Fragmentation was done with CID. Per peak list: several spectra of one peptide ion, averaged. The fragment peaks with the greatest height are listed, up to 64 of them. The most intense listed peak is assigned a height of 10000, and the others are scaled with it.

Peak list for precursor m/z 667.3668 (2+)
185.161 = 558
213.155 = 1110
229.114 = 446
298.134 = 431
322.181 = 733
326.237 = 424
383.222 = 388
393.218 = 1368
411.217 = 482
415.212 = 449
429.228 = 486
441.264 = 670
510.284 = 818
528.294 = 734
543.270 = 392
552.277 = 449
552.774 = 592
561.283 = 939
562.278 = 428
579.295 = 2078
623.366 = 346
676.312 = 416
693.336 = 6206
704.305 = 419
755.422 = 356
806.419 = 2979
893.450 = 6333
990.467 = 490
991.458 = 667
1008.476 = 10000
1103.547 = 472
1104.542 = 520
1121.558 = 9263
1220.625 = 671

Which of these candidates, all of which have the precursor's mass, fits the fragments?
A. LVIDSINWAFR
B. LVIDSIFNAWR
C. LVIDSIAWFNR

Best fit: A
b and y ions that find a matching peak: 15 for A, 11 for B and 11 for C.

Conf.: almost certain, 99%
What each peak is: y8 at 1008.476, y9 at 1121.558, y7 at 893.450, y5 at 693.336, y6 at 806.419, y4 at 579.295, y3 at 393.218, b2 at 213.155, y9++ at 561.283, b5-H2O at 510.284, b5 at 528.294, y2 at 322.181, y10 at 1220.625, b4 at 441.264, y9-NH3++ at 552.774, a2 at 185.161, y9-H2O iso1 at 1104.542, y8-H2O at 990.467, internal IDSI at 429.228, y9-H2O at 1103.547, internal VIDS at 415.212, y9-H2O++ at 552.277, internal ID at 229.114, b3 at 326.237, y5-NH3 at 676.312, b7 at 755.422, b6-H2O at 623.366